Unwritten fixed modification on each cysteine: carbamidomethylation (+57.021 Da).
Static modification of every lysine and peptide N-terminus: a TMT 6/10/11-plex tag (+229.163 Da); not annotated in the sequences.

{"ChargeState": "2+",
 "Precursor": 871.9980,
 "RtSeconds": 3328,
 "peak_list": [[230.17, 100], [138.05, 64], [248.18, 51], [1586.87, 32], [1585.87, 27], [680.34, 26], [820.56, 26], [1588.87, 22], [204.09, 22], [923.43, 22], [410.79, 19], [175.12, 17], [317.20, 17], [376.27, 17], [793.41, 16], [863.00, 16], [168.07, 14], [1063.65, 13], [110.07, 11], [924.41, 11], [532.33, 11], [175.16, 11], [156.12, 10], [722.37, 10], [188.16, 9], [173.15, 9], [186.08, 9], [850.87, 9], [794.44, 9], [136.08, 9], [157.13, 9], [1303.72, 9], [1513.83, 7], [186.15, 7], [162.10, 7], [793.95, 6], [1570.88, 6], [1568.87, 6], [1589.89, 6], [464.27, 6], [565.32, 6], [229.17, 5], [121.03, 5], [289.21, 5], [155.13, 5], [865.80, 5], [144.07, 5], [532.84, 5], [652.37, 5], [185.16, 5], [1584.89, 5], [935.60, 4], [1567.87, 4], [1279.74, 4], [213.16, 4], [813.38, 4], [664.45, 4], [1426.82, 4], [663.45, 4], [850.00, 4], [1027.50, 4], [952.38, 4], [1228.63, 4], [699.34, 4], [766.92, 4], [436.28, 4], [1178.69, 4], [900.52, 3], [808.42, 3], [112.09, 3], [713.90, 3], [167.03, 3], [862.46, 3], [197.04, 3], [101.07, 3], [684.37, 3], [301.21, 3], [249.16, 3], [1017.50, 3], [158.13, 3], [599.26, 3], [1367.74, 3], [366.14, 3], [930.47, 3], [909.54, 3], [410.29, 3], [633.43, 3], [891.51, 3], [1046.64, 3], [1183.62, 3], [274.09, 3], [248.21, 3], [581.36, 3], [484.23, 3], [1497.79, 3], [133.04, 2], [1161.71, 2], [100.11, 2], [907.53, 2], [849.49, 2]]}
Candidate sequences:
- SFTDQDSKK (confidence 99%)
PTMs: only the fixed ones
Chemical formula: C68[13C]12H130N15[15N]3O24
Precursor mass error: -0.3 ppm
Share of listed intensity explained: 33%
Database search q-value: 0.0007
Observed mass: 1741.981 Da
Peak labels:
  101.07 Q immonium
  230.17 cleaved tag
  289.21 a1
  317.20 b1
  376.27 y1
  436.28 a2
  464.27 b2
  532.33 y5 2+
  565.32 b3
  680.34 b4
  684.37 b8 2+
  713.90 y8 2+
  808.42 b5
  820.56 y3
  863.00 precursor-H2O 2+
  923.43 b6
  935.60 y4
  1046.64 y5-NH3
  1063.65 y5
  1178.69 y6
  1279.74 y7
  1367.74 b8
  1426.82 y8

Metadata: Species sampled: Bos taurus. Naturally occurring bovine mastitis was studied by quantifying milk and serum proteome changes in healthy cows, cows with subclinical mastitis and cows with clinical mastitis. Samples from individual cows were TMT sixplex labelled together with a pooled internal standard and analysed by shotgun LC-MS/MS; these runs are the serum sets. Recorded for this sample: material: serum. Enzyme: trypsin. Spectra were acquired on Q Exactive.